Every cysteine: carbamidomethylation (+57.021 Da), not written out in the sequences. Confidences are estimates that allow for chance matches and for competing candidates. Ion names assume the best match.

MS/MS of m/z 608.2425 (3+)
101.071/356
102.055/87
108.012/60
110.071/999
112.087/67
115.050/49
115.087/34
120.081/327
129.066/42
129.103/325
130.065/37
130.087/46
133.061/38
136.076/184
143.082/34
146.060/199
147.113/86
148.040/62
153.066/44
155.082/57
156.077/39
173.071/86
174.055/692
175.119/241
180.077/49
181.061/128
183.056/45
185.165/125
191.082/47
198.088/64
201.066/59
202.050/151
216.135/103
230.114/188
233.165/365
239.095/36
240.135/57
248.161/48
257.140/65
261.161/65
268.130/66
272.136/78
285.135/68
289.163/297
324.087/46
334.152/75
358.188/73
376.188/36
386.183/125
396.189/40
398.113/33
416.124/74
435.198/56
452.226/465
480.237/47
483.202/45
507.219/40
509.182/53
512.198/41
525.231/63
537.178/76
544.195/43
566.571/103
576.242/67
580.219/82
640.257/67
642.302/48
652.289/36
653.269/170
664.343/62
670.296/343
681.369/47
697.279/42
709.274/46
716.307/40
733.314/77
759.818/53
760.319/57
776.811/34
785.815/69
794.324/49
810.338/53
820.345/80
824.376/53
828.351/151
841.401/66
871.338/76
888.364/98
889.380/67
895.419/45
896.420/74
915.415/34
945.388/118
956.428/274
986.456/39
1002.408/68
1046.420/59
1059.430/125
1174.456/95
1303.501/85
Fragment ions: none
Possible sequences: not identified
Observed mass: 1821.706 Da

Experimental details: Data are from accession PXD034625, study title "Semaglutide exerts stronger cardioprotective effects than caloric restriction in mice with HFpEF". The sample material stems from Mus musculus. Aged female mice were fed a high-fat diet with angiotensin II infusion to model HFpEF, then treated with semaglutide, vehicle or pair feeding, and compared with chow controls. Left ventricle and plasma proteomes were measured. Sample conditions: material: blood plasma. Enzyme: trypsin. Ions fragmented via HCD.